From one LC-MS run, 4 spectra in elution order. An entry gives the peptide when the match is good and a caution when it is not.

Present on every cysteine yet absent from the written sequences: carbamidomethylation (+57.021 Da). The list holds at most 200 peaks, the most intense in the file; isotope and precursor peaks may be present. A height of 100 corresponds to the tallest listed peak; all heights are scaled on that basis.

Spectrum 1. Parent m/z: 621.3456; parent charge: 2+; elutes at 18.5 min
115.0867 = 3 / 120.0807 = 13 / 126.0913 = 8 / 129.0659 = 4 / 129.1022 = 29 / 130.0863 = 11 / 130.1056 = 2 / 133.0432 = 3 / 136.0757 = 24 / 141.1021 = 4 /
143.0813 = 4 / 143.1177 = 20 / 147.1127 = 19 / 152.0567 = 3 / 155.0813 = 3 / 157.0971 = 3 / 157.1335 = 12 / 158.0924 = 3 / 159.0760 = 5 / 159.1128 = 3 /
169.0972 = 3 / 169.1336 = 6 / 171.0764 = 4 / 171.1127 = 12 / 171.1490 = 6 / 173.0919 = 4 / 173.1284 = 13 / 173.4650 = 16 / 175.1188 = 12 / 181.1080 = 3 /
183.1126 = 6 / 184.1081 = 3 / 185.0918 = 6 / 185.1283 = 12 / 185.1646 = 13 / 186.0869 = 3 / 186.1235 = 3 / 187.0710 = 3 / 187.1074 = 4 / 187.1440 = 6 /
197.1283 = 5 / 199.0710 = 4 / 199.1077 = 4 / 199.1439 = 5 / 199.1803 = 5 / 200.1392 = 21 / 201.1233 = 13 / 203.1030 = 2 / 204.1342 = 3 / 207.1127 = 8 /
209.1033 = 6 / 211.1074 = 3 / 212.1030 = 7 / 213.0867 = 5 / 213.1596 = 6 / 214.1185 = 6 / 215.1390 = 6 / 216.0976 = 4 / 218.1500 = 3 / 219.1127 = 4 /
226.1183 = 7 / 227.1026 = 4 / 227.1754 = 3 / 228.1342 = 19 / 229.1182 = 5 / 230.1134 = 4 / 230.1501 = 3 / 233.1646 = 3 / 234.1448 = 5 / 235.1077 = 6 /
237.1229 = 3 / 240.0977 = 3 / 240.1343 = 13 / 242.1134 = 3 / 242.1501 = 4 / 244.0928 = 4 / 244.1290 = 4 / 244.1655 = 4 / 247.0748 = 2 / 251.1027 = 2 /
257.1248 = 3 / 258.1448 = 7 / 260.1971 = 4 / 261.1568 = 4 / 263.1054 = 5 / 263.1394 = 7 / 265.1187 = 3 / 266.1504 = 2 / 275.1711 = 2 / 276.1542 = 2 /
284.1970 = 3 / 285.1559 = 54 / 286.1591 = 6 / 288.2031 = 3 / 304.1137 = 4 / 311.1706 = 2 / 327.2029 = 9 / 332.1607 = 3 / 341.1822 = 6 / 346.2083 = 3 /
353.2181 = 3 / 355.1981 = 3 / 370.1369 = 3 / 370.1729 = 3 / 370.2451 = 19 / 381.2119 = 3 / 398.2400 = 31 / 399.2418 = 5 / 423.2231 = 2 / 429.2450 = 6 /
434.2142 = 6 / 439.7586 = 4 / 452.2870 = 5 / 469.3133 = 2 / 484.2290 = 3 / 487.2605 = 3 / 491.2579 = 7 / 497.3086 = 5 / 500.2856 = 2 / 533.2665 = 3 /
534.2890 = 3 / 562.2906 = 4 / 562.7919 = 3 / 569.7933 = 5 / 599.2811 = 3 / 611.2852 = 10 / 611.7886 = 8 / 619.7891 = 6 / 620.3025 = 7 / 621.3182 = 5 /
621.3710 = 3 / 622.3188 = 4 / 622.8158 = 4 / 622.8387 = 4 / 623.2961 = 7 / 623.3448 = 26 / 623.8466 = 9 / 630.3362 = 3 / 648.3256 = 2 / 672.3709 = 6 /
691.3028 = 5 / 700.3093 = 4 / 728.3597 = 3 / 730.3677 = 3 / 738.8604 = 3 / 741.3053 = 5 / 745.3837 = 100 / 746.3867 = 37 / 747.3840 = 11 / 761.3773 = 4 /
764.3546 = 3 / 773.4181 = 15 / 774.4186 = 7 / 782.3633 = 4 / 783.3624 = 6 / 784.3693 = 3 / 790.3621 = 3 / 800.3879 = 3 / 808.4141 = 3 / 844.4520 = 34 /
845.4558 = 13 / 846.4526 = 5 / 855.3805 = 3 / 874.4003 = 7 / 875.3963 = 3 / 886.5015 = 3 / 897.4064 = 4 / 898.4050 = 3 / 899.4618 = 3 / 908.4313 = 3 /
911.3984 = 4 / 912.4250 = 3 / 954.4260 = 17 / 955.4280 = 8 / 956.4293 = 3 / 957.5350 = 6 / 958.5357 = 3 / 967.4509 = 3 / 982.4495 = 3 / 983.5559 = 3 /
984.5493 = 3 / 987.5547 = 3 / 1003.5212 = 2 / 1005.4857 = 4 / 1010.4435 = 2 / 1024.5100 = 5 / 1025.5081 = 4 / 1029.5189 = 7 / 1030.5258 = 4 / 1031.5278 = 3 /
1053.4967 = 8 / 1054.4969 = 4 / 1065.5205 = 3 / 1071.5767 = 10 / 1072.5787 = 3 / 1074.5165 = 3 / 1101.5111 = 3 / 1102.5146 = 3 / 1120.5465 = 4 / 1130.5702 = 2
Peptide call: AVNIVPNSTGAAK - 0.85; alternatively other - 0.15
Share of listed intensity explained: 39%
Bond coverage: 9 of 12
Measured neutral mass: 1240.677 Da
Cleavage: one end was not made by the enzyme
Identified fragments: 147.1127 = y1, 218.1500 = y2, 346.2083 = y4, 534.2890 = y6, 648.3256 = y7, 745.3837 = y8, 844.4520 = y9, 957.5350 = y10, 1071.5767 = y11, 171.1127 = b2, 285.1559 = b3, 398.2400 = b4, 497.3086 = b5, 129.1022 = y1-H2O, 130.0863 = y1-NH3, 200.1392 = y2-H2O, 201.1233 = y2-NH3, 429.2450 = y5-H2O, 728.3597 = y8-NH3, 381.2119 = b4-NH3, 143.1177 = a2, 370.2451 = a4, 469.3133 = a5, 212.1030 = internal TGA-H2O, 230.1134 = internal TGA, 311.1706 = internal VPN, 327.2029 = internal VNI, 130.1056 = y1-H2O M+1, 286.1591 = b3 M+1, 399.2418 = b4 M+1, 746.3867 = y8 M+1, 747.3840 = y8 M+2, 845.4558 = y9 M+1, 846.4526 = y9 M+2, 958.5357 = y10 M+1, 1072.5787 = y11 M+1

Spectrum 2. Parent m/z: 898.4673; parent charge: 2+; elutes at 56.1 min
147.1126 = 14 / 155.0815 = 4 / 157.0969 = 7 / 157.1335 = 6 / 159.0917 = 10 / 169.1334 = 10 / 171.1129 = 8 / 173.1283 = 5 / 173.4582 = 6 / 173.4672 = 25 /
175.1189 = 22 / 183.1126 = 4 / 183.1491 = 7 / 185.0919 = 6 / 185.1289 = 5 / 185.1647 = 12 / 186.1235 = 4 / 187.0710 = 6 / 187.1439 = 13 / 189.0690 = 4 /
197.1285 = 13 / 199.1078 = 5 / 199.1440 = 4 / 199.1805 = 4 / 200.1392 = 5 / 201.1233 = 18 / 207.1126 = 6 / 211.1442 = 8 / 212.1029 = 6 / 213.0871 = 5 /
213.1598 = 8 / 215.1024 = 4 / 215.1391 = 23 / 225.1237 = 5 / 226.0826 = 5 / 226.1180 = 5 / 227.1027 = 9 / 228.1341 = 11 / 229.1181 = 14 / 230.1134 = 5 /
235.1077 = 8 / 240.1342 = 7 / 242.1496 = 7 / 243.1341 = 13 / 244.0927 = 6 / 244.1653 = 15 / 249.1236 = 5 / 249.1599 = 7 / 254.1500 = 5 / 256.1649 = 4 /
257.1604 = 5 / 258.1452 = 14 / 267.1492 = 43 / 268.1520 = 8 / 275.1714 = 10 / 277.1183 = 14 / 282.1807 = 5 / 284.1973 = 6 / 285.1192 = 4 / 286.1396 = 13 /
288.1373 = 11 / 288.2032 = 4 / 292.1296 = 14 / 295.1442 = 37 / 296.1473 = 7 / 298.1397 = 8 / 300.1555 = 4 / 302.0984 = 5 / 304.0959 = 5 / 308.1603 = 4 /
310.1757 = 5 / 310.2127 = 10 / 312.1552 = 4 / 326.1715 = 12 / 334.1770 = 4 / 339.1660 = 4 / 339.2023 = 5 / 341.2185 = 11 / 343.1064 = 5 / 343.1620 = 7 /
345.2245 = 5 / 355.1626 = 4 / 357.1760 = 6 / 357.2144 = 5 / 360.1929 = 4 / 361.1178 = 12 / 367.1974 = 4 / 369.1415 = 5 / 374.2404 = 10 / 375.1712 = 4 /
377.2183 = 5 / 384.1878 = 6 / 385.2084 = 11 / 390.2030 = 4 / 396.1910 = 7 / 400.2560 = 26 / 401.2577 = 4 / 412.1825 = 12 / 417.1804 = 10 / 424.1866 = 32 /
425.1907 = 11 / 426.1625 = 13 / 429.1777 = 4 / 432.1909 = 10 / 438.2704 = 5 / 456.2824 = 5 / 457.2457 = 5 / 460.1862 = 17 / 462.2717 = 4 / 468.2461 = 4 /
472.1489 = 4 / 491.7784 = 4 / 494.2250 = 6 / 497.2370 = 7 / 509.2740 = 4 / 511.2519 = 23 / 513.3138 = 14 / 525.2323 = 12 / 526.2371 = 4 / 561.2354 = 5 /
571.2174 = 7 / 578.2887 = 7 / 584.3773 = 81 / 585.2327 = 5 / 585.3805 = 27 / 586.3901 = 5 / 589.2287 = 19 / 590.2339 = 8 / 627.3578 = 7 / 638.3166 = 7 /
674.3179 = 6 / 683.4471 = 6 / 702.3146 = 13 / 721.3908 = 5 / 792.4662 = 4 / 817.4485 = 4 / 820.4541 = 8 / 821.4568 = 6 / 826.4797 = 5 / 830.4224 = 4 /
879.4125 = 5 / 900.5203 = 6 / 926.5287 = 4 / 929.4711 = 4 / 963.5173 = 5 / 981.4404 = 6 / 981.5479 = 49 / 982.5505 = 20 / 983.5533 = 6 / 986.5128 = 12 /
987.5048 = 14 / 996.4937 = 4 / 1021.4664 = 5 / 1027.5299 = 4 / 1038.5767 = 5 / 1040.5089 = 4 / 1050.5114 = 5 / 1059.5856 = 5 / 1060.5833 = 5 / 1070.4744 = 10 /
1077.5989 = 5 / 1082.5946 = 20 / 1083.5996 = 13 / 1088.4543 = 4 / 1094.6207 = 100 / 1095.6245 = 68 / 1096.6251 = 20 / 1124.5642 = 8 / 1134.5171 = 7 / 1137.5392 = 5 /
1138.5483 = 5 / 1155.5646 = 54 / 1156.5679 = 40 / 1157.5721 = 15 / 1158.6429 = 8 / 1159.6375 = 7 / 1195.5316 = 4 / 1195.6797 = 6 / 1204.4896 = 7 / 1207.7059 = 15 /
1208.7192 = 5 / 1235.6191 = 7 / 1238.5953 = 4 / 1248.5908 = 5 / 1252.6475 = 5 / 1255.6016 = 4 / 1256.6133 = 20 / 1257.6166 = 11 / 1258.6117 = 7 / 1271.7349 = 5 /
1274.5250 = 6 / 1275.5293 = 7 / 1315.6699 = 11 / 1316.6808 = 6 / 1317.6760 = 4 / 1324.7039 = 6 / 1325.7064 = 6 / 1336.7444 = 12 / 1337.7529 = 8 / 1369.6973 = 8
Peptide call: GDMGVEIPAQN(deam)VPIVQK - 0.65; alternatively GDMGVEIPAQ(deam)NVPIVQK - 0.30
Measured neutral mass: 1794.920 Da
Identified fragments for the first candidate: 147.1126 = y1, 275.1714 = y2, 374.2404 = y3, 584.3773 = y5, 683.4471 = y6, 926.5287 = y8, 1094.6207 = y10, 1207.7059 = y11, 1336.7444 = y12, 304.0959 = b3, 361.1178 = b4, 460.1862 = b5, 589.2287 = b6, 702.3146 = b7, 257.1604 = y2-H2O, 258.1452 = y2-NH3, 357.2144 = y3-NH3, 1077.5989 = y10-NH3, 343.1064 = b4-H2O, 571.2174 = b6-H2O, 981.4404 = b10-NH3, 1195.5316 = b12-NH3, 432.1909 = a5, 561.2354 = a6, 674.3179 = a7, 282.1807 = internal IPA, 286.1396 = internal GVE, 288.1373 = internal MGV, 310.2127 = internal VPI, 312.1552 = internal N(deam)VP, 341.2185 = internal IVQ, 343.1620 = internal QN(deam)V, 412.1825 = internal PAQN(deam), 417.1804 = internal MGVE, 438.2704 = internal PIVQ, 511.2519 = internal PAQN(deam)V, 585.3805 = y5 M+1, 590.2339 = b6 M+1, 1095.6245 = y10 M+1, 1096.6251 = y10 M+2, 1208.7192 = y11 M+1, 1337.7529 = y12 M+1

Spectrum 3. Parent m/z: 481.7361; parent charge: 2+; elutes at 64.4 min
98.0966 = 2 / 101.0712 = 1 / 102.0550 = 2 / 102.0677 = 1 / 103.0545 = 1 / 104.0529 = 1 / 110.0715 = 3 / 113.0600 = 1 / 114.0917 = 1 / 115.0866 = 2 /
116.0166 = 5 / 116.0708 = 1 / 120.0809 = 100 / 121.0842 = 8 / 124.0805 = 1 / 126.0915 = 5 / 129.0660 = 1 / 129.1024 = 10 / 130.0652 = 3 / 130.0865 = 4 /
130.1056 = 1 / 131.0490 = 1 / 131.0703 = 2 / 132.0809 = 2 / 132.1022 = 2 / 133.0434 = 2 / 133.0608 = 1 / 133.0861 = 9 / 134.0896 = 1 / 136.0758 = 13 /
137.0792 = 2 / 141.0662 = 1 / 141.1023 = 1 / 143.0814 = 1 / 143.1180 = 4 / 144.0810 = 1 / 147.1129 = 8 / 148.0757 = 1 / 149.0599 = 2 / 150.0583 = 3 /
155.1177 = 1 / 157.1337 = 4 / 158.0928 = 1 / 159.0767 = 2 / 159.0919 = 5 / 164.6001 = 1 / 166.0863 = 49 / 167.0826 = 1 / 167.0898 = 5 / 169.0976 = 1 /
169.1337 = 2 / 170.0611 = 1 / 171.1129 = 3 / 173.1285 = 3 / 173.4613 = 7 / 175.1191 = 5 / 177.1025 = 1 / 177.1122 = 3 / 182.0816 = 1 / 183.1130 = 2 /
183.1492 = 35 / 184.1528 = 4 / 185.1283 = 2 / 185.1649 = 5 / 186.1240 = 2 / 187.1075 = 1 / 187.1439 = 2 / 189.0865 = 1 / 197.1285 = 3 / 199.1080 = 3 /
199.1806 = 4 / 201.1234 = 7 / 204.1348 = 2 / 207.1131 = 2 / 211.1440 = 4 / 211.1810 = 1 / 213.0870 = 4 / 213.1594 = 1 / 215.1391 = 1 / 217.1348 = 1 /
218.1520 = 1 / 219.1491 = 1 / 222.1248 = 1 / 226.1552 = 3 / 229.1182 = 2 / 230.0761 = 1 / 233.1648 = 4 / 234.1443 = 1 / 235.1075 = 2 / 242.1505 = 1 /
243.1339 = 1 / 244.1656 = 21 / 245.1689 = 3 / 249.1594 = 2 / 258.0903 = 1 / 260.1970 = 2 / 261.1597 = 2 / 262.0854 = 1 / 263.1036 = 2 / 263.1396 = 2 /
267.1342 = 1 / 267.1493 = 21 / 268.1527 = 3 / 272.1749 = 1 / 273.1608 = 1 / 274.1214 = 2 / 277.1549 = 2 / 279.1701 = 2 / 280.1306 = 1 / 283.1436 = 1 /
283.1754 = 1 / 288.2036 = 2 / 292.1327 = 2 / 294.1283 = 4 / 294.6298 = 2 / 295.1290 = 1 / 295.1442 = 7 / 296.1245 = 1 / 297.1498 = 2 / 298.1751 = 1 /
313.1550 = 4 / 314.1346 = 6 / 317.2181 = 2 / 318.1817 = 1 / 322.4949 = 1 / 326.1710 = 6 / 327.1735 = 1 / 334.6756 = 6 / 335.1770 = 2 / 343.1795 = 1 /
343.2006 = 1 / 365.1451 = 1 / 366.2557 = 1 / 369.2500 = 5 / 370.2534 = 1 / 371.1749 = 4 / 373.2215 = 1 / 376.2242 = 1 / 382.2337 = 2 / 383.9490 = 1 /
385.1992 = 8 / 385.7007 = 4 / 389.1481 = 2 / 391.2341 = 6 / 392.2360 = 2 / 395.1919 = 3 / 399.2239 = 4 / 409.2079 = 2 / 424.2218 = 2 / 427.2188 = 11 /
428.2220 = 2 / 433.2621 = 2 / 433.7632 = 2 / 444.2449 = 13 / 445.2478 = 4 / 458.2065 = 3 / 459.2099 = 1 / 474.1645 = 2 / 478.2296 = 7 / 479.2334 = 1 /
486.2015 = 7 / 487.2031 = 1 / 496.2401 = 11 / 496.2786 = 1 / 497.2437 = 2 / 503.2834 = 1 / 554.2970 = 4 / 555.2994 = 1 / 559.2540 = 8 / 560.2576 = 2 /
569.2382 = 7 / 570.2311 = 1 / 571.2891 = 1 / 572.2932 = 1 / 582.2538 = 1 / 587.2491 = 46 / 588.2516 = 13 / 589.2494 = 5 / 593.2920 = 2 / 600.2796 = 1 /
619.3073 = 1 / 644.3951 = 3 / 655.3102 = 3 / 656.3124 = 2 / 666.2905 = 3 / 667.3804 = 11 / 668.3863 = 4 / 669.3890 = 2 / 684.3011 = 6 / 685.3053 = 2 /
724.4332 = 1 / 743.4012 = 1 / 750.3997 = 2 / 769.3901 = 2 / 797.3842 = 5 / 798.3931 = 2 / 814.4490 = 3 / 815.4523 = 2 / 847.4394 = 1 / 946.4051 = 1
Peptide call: TPDLCPIF - 0.95
Share of listed intensity explained: 40%
Bond coverage: 6 of 7
Measured neutral mass: 961.458 Da
Cleavage: one end was not made by the enzyme
Identified fragments: 166.0863 = y1, 279.1701 = y2, 376.2242 = y3, 199.1080 = b2, 314.1346 = b3, 427.2188 = b4, 587.2491 = b5, 684.3011 = b6, 797.3842 = b7, 148.0757 = y1-H2O, 261.1597 = y2-H2O, 296.1245 = b3-H2O, 409.2079 = b4-H2O, 569.2382 = b5-H2O, 666.2905 = b6-H2O, 171.1129 = a2, 399.2239 = a4, 559.2540 = a5, 769.3901 = a7, 326.1710 = internal PDL, 371.1749 = internal LCP, 389.1481 = internal DLC, 486.2015 = internal PDLC, 120.0809 = immonium F, 133.0434 = immonium C(cam), 121.0842 = immonium F M+1, 167.0898 = y1 M+1, 327.1735 = internal PDL M+1, 428.2220 = b4 M+1, 487.2031 = internal PDLC M+1, 560.2576 = a5 M+1, 588.2516 = b5 M+1, 589.2494 = b5 M+2, 685.3053 = b6 M+1, 798.3931 = b7 M+1

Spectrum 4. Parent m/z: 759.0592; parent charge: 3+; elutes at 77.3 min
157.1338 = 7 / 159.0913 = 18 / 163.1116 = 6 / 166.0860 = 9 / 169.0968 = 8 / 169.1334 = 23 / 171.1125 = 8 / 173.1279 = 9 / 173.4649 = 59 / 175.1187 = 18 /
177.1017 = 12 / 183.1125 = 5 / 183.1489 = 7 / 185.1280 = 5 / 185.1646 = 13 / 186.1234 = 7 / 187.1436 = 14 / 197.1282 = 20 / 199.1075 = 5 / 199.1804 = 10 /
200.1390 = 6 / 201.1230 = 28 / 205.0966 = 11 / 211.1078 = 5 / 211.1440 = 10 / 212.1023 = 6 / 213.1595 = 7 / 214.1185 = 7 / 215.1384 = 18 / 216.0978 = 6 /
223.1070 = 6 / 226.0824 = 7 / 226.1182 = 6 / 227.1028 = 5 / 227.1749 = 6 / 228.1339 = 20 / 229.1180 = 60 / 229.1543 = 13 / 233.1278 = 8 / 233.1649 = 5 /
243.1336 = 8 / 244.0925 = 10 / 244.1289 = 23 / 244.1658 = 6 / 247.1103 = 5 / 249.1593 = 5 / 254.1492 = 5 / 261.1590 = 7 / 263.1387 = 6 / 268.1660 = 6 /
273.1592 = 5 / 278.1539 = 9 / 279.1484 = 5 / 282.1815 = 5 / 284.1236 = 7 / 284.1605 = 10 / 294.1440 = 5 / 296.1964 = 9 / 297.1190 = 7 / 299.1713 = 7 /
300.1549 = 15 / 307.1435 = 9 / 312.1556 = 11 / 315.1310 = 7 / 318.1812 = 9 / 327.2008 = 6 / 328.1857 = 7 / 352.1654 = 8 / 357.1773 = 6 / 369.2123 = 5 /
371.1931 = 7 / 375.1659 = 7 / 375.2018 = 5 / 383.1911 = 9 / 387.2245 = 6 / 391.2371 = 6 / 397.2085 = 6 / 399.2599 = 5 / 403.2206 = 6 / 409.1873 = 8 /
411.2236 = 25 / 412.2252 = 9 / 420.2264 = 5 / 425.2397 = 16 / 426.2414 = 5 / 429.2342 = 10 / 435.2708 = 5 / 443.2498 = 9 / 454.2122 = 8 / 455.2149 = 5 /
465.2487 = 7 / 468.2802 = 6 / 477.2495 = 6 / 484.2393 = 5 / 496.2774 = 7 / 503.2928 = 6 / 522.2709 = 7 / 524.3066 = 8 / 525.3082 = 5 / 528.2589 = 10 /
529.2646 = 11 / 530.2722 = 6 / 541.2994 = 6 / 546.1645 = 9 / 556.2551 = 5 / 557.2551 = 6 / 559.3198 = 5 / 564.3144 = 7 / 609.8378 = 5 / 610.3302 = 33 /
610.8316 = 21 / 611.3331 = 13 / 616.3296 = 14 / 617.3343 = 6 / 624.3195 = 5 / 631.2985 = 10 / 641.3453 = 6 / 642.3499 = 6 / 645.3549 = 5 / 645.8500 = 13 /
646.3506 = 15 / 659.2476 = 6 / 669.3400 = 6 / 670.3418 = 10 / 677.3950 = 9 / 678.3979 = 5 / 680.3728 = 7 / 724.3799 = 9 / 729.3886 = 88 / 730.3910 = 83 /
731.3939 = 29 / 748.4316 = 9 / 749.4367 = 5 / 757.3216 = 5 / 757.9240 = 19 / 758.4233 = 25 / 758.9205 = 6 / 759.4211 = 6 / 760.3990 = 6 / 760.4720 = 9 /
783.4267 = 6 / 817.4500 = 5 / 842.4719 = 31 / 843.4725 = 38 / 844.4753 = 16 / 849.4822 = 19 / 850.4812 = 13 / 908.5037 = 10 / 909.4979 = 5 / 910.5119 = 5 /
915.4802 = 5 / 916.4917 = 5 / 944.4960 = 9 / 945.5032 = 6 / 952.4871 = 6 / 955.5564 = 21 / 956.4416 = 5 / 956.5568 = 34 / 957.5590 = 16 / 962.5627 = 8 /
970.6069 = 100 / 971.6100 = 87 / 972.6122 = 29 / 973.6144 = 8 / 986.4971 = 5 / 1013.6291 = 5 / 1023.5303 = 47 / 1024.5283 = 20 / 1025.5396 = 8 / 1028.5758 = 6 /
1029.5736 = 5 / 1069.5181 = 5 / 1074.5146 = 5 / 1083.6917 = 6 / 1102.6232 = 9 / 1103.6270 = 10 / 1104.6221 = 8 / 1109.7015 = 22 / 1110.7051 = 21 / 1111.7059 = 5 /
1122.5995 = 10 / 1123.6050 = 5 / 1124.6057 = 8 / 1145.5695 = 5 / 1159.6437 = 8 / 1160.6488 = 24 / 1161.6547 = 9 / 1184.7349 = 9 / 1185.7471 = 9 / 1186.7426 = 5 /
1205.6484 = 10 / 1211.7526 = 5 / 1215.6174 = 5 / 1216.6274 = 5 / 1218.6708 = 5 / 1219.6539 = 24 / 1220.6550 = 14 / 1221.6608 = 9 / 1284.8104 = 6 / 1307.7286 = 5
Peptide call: APTVDAEGNTLNELTALEFLR isolated at M+1 - 0.90
Share of listed intensity explained: 6%
Bond coverage: 11 of 20
Measured neutral mass: 2274.156 Da (M+1 peak)
Identified fragments: 175.1187 = y1, 435.2708 = y3, 564.3144 = y4, 677.3950 = y5, 748.4316 = y6, 849.4822 = y7, 425.2397 = y7^2+, 962.5627 = y8, 1205.6484 = y10, 169.0968 = b2, 369.2123 = b4, 484.2393 = b5, 1069.5181 = b11, 678.3979 = y5 M+1, 749.4367 = y6 M+1, 850.4812 = y7 M+1

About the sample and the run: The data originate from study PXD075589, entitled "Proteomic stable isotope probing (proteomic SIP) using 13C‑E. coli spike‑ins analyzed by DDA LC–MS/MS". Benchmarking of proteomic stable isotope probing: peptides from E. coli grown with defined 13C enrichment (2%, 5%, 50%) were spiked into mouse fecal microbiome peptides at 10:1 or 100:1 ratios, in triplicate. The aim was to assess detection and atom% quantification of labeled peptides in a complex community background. Experimental condition: organism: mouse gut microbiome with Escherichia coli spike-in; material: feces peptides spiked with E. coli peptides; treatment: 13C-labeled E. coli peptide spike-in; dose: 2 atom% 13C. Protease: trypsin. Fragmentation: HCD; instrument: Orbitrap Fusion.